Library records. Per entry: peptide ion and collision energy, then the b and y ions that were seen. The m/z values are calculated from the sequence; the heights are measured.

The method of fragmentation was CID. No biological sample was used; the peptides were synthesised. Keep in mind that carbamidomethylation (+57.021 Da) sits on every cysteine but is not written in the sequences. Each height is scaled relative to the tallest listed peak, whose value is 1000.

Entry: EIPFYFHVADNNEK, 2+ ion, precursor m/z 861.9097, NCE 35
m/z 740.846 (I 1000) = y12^2;
m/z 1073.501 (I 99) = y9;
m/z 926.433 (I 98) = y8;
m/z 690.305 (I 79) = y6;
m/z 504.241 (I 67) = y4;
m/z 797.387 (I 63) = b6;
m/z 797.388 (I 63) = y13^2;
m/z 1219.578 (I 53) = b10;
m/z 789.374 (I 52) = y7;
m/z 619.268 (I 46) = y5;
m/z 1480.686 (I 42) = y12;
m/z 1236.564 (I 41) = y10;
m/z 1033.514 (I 36) = b8;
m/z 1104.551 (I 21) = b9;
m/z 692.320 (I 21) = y11^2;
m/z 934.446 (I 19) = b7;
m/z 650.318 (I 14) = b5;
m/z 487.255 (I 13) = b4;
m/z 1383.633 (I 12) = y11;
m/z 537.254 (I 12) = y9^2;
m/z 1576.707 (I 11) = b13;
m/z 788.857 (I 6) = b13^2;
m/z 1333.621 (I 6) = b11;
m/z 390.198 (I 5) = y3;
m/z 463.720 (I 3) = y8^2;
m/z 1447.664 (I 3) = b12;
m/z 724.336 (I 2) = b12^2;
m/z 340.187 (I 2) = b3;
m/z 667.314 (I 1) = b11^2;
m/z 610.293 (I 1) = b10^2;
m/z 276.155 (I 1) = y2;
m/z 395.190 (I 1) = y7^2;
m/z 243.134 (I 1) = b2;
m/z 517.261 (I 1) = b8^2;
m/z 467.727 (I 1) = b7^2

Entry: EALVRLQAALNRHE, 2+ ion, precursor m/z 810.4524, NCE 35
m/z 736.926 (I 1000) = b13^2;
m/z 745.931 (I 776) = y13^2;
m/z 668.347 (I 491) = y5;
m/z 668.396 (I 491) = b12^2;
m/z 739.385 (I 113) = y6;
m/z 1051.564 (I 110) = y9;
m/z 1179.684 (I 80) = b11;
m/z 1065.641 (I 72) = b10;
m/z 938.480 (I 65) = y8;
m/z 682.425 (I 62) = b6;
m/z 952.557 (I 57) = b9;
m/z 710.413 (I 54) = y12^2;
m/z 604.336 (I 52) = y10^2;
m/z 881.520 (I 45) = b8;
m/z 569.341 (I 44) = b5;
m/z 555.263 (I 41) = y4;
m/z 526.286 (I 40) = y9^2;
m/z 1335.786 (I 37) = b12;
m/z 285.119 (I 29) = y2;
m/z 441.220 (I 27) = y3;
m/z 441.264 (I 27) = b8^2;
m/z 590.346 (I 20) = b11^2;
m/z 314.171 (I 19) = b3;
m/z 413.239 (I 11) = b4;
m/z 533.324 (I 10) = b10^2;
m/z 1472.844 (I 9) = b13;
m/z 1207.665 (I 2) = y10;
m/z 1419.818 (I 2) = y12

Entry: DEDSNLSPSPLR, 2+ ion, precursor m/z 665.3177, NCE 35
m/z 656.373 (I 1000) = y6;
m/z 569.341 (I 661) = y5;
m/z 607.804 (I 330) = y11^2;
m/z 769.457 (I 215) = y7;
m/z 761.295 (I 186) = b7;
m/z 674.263 (I 165) = b6;
m/z 543.283 (I 115) = y10^2;
m/z 385.232 (I 84) = y7^2;
m/z 385.256 (I 84) = y3;
m/z 561.179 (I 83) = b5;
m/z 858.348 (I 73) = b8;
m/z 883.500 (I 53) = y8;
m/z 970.532 (I 44) = y9;
m/z 1085.559 (I 41) = y10;
m/z 1155.516 (I 39) = b11;
m/z 447.136 (I 37) = b4;
m/z 472.288 (I 35) = y4;
m/z 360.104 (I 34) = b3;
m/z 945.380 (I 29) = b9;
m/z 245.077 (I 20) = b2;
m/z 288.203 (I 14) = y2;
m/z 1042.432 (I 9) = b10;
m/z 442.253 (I 8) = y8^2

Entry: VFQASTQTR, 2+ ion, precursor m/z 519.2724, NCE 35
m/z 663.342 (I 1000) = y6;
m/z 791.401 (I 820) = y7;
m/z 396.204 (I 773) = y7^2;
m/z 592.305 (I 636) = y5;
m/z 375.203 (I 435) = b3;
m/z 446.240 (I 394) = b4;
m/z 247.144 (I 292) = b2;
m/z 505.273 (I 268) = y4;
m/z 276.167 (I 262) = y2;
m/z 469.738 (I 241) = y8^2;
m/z 404.225 (I 139) = y3;
m/z 762.378 (I 121) = b7;
m/z 533.272 (I 81) = b5;
m/z 634.320 (I 46) = b6;
m/z 863.426 (I 44) = b8;
m/z 175.119 (I 29) = y1;
m/z 938.469 (I 17) = y8;
m/z 296.656 (I 9) = y5^2;
m/z 332.175 (I 1) = y6^2

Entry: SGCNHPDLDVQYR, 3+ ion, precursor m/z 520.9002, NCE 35
m/z 708.820 (I 1000) = y11^2;
m/z 628.805 (I 569) = y10^2;
m/z 466.241 (I 434) = y3;
m/z 737.331 (I 433) = y12^2;
m/z 503.254 (I 334) = y8^2;
m/z 565.309 (I 272) = y4;
m/z 498.696 (I 221) = b9^2;
m/z 680.336 (I 201) = y5;
m/z 338.182 (I 150) = y2;
m/z 556.193 (I 138) = b5;
m/z 441.182 (I 126) = b8^2;
m/z 548.230 (I 116) = b10^2;
m/z 996.384 (I 105) = b9;
m/z 571.783 (I 81) = y9^2;
m/z 612.259 (I 63) = b11^2;
m/z 283.158 (I 61) = y4^2;
m/z 384.640 (I 59) = b7^2;
m/z 793.420 (I 57) = y6;
m/z 305.091 (I 55) = b3;
m/z 881.357 (I 51) = b8;
m/z 1005.500 (I 44) = y8;
m/z 768.273 (I 41) = b7;
m/z 397.214 (I 31) = y6^2;
m/z 693.791 (I 21) = b12^2;
m/z 340.672 (I 19) = y5^2;
m/z 1095.452 (I 19) = b10;
m/z 175.119 (I 16) = y1;
m/z 908.447 (I 14) = y7;
m/z 233.624 (I 14) = y3^2;
m/z 327.127 (I 12) = b6^2;
m/z 653.246 (I 5) = b6;
m/z 1142.559 (I 2) = y9;
m/z 1223.511 (I 1) = b11;
m/z 145.061 (I 1) = b2

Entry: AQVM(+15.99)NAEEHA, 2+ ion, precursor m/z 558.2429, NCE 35
m/z 916.383 (I 1000) = y8;
m/z 817.315 (I 555) = y7;
m/z 458.695 (I 498) = y8^2;
m/z 670.279 (I 385) = y6;
m/z 513.719 (I 372) = b9^2;
m/z 200.103 (I 351) = b2;
m/z 485.199 (I 278) = y4;
m/z 299.171 (I 175) = b3;
m/z 446.207 (I 149) = b4;
m/z 522.724 (I 136) = y9^2;
m/z 631.287 (I 115) = b6;
m/z 356.156 (I 100) = y3;
m/z 227.114 (I 54) = y2;
m/z 760.329 (I 46) = b7;
m/z 889.372 (I 29) = b8;
m/z 409.161 (I 14) = y7^2;
m/z 1026.431 (I 2) = b9

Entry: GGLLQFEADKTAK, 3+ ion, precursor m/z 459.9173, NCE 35
m/z 575.809 (I 1000) = y10^2;
m/z 519.267 (I 324) = y9^2;
m/z 632.351 (I 206) = y11^2;
m/z 228.134 (I 136) = b3;
m/z 341.218 (I 77) = b4;
m/z 633.357 (I 64) = y6;
m/z 381.703 (I 26) = y7^2;
m/z 455.237 (I 20) = y8^2;
m/z 317.182 (I 18) = y6^2;
m/z 447.293 (I 15) = y4;
m/z 616.320 (I 12) = b12^2;
m/z 616.345 (I 12) = b6;
m/z 469.277 (I 11) = b5;
m/z 745.388 (I 7) = b7;
m/z 224.150 (I 6) = y4^2;
m/z 580.801 (I 5) = b11^2;
m/z 281.663 (I 5) = y5^2;
m/z 562.320 (I 5) = y5;
m/z 319.198 (I 4) = y3;
m/z 762.399 (I 4) = y7;
m/z 660.862 (I 4) = y12^2;
m/z 909.468 (I 4) = y8;
m/z 147.113 (I 3) = y1;
m/z 218.150 (I 3) = y2;
m/z 530.277 (I 2) = b10^2;
m/z 931.452 (I 1) = b9;
m/z 816.425 (I 1) = b8;
m/z 160.102 (I 1) = y3^2

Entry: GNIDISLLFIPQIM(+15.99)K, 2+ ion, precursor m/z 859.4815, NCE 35
m/z 632.344 (I 1000) = y5;
m/z 1086.619 (I 566) = b10;
m/z 892.496 (I 459) = y7;
m/z 745.428 (I 332) = y6;
m/z 973.535 (I 224) = b9;
m/z 1005.580 (I 222) = y8;
m/z 826.467 (I 186) = b8;
m/z 1205.696 (I 134) = y10;
m/z 713.383 (I 62) = b7;
m/z 1424.815 (I 43) = b13;
m/z 513.267 (I 41) = b5;
m/z 1118.664 (I 41) = y9;
m/z 407.232 (I 26) = y3;
m/z 1311.731 (I 23) = b12;
m/z 1571.850 (I 21) = b14;
m/z 600.299 (I 19) = b6;
m/z 294.148 (I 19) = y2;
m/z 1318.780 (I 13) = y11;
m/z 400.183 (I 12) = b4;
m/z 1183.672 (I 11) = b11;
m/z 773.949 (I 11) = y13^2;
m/z 1433.807 (I 9) = y12;
m/z 535.291 (I 9) = y4;
m/z 830.971 (I 6) = y14^2;
m/z 285.156 (I 3) = b3;
m/z 659.894 (I 3) = y11^2;
m/z 603.352 (I 1) = y10^2;
m/z 503.294 (I 1) = y8^2

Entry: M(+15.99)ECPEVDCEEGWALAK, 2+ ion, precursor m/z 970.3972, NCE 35
m/z 1503.678 (I 1000) = y13;
m/z 1178.515 (I 703) = y10;
m/z 832.358 (I 610) = y14^2;
m/z 437.116 (I 293) = b3;
m/z 1063.488 (I 212) = y9;
m/z 1277.583 (I 212) = y11;
m/z 762.280 (I 210) = b6;
m/z 645.372 (I 122) = y6;
m/z 402.271 (I 105) = y4;
m/z 1663.709 (I 104) = y14;
m/z 877.307 (I 103) = b7;
m/z 1538.523 (I 102) = b12;
m/z 752.343 (I 93) = y13^2;
m/z 1722.644 (I 81) = b14;
m/z 774.414 (I 78) = y7;
m/z 1609.560 (I 72) = b13;
m/z 1295.422 (I 71) = b10;
m/z 903.457 (I 64) = y8;
m/z 663.211 (I 63) = b5;
m/z 1793.682 (I 45) = b15;
m/z 1406.626 (I 39) = y12;
m/z 1166.380 (I 38) = b9;
m/z 331.234 (I 38) = y3;
m/z 1352.444 (I 31) = b11;
m/z 588.350 (I 24) = y5;
m/z 1037.337 (I 20) = b8;
m/z 896.879 (I 14) = y15^2;
m/z 277.085 (I 13) = b2;
m/z 534.169 (I 7) = b4;
m/z 1792.752 (I 6) = y15;
m/z 703.816 (I 3) = y12^2;
m/z 639.295 (I 2) = y11^2;
m/z 532.247 (I 1) = y9^2;
m/z 452.232 (I 1) = y8^2

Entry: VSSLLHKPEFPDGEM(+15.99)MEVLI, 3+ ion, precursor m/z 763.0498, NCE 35
m/z 1078.524 (I 1000) = b19^2;
m/z 972.448 (I 422) = b17^2;
m/z 675.856 (I 88) = b12^2;
m/z 245.186 (I 67) = y2;
m/z 842.406 (I 58) = b15^2;
m/z 751.373 (I 39) = y6;
m/z 569.816 (I 24) = b10^2;
m/z 704.367 (I 11) = b13^2;
m/z 344.254 (I 9) = y3;
m/z 473.297 (I 9) = y4;
m/z 604.337 (I 8) = y5;
m/z 937.437 (I 6) = y8;
m/z 618.343 (I 4) = b11^2;
m/z 1007.505 (I 4) = y17^2;
m/z 1149.517 (I 4) = y10;
m/z 637.367 (I 3) = b6;
m/z 496.282 (I 3) = b9^2;
m/z 991.557 (I 2) = b9;
m/z 1052.464 (I 2) = y9;
m/z 768.888 (I 2) = b14^2;
m/z 950.963 (I 2) = y16^2;
m/z 1350.705 (I 2) = b12;
m/z 1138.625 (I 2) = b10;
m/z 765.462 (I 2) = b7;
m/z 500.308 (I 1) = b5;
m/z 880.415 (I 1) = y7